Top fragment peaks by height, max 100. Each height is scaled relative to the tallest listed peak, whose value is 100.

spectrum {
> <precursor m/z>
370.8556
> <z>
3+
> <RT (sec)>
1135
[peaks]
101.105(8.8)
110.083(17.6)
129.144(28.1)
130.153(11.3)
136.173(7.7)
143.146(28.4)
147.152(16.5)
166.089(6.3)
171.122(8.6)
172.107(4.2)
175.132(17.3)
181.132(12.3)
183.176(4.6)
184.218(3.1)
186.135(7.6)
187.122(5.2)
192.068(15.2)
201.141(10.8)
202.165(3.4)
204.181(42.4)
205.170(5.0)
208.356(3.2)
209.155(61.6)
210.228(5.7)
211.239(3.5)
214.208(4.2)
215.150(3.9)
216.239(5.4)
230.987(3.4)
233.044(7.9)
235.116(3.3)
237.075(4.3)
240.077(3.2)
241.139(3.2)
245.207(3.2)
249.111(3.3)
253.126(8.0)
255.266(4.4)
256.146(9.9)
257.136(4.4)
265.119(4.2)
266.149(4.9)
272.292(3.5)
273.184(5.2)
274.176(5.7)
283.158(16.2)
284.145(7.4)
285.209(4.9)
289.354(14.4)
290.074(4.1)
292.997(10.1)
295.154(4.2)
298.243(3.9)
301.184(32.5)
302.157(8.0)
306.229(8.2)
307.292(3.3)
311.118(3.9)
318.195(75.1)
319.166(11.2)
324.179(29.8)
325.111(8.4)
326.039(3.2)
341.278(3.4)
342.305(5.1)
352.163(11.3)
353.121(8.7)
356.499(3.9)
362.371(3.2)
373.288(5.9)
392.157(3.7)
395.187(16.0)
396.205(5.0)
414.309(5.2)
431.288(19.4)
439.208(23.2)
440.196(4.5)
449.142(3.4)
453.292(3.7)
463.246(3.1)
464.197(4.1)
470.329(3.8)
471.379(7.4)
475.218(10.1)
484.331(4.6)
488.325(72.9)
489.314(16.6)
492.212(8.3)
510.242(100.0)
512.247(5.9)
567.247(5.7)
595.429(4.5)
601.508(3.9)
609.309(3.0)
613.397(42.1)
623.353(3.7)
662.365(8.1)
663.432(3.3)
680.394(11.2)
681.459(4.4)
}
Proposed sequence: AHDADLGINGK (about even, 60%)
Peak identities: 301.184 = y(6)++

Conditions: Sample details: run type: standard. Fragmentation used: HCD. No biological sample was used; the peptides were synthesised.